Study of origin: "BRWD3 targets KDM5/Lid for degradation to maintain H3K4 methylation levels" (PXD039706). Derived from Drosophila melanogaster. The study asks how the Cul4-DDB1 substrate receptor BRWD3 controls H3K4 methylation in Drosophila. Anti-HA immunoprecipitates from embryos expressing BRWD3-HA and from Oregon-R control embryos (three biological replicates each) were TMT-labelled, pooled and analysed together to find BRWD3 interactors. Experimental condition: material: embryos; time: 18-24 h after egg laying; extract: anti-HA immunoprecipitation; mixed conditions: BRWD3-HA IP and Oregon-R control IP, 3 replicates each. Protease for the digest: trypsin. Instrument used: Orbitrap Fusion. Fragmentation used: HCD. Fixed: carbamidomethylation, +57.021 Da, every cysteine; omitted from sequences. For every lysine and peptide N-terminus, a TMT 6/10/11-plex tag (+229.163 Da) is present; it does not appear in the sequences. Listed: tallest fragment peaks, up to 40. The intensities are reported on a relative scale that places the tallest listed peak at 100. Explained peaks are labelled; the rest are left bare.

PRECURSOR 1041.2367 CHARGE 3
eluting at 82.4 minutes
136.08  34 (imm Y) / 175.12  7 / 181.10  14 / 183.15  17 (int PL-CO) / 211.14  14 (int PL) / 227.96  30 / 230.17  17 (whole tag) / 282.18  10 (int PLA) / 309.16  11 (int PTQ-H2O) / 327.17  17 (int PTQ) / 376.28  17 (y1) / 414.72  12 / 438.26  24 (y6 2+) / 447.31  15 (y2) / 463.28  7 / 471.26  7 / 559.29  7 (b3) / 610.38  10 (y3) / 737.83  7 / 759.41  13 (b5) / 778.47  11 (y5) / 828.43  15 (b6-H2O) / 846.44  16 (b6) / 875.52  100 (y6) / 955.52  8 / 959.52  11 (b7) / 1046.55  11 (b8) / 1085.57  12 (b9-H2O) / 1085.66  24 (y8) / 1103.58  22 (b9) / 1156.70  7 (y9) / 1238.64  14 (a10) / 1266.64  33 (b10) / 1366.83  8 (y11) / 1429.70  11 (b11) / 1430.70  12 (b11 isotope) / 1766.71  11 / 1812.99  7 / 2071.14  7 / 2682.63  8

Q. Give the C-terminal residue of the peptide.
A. Lysine, i.e. K.

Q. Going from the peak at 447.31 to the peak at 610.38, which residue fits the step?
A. With a residue mass of 163.06, tyrosine (Y) matches the gap of 163.07.

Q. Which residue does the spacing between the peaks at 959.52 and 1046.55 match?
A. Subtraction gives 87.03, which matches the residue mass of serine (S) (87.03).

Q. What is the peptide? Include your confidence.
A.
* VDDSLSISGYYPTQPLAPLPPAYAK (prob. 0.99)

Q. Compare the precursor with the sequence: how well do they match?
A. The m/z calculates to 1041.2336, so the error is +3.0 ppm.

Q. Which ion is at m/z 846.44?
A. The peak at m/z 846.44 is the ion b6, which here means the first 6 residues (VDDSLS), charge 1+.

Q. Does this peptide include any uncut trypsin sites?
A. It has none.